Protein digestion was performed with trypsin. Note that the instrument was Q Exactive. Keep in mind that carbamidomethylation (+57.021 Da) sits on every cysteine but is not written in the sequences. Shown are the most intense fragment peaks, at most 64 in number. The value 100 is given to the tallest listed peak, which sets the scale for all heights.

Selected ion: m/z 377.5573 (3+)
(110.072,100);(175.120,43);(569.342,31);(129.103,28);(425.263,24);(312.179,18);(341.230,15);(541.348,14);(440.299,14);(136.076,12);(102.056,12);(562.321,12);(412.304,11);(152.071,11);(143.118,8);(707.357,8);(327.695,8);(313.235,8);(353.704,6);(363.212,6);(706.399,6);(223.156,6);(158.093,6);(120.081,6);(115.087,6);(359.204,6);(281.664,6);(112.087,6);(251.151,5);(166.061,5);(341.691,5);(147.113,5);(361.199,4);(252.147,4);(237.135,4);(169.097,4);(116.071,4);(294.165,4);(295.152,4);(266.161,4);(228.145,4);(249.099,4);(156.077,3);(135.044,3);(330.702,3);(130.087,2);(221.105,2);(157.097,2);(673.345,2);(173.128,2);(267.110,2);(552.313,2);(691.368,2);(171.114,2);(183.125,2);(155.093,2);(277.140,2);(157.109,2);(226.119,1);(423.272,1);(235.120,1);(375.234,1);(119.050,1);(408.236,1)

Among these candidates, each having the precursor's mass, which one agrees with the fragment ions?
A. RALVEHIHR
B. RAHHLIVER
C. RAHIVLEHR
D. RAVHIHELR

Choose A, RALVEHIHR. Per candidate, the matched b and y ions number 12 for A, 2 for B, 3 for C and 2 for D.

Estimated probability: 0.99
Assigned peaks:
ion	m/z
y1	175.120
y2	312.179
y3	425.263
y4	562.321
y4++	281.664
y5	691.368
b2	228.145
b3	341.230
b4	440.299
b5	569.342
b6	706.399
b6++	353.704
y1-H2O	157.109
y1-NH3	158.093
y2-NH3	295.152
y3-NH3	408.236
b4-NH3	423.272
b5-NH3	552.313
a3	313.235
a4	412.304
a5	541.348
HI-CO internal	223.156
EH-H2O internal	249.099
HI internal	251.151
EH internal	267.110
imm. E	102.056
imm. H	110.072
imm. R-NH3	112.087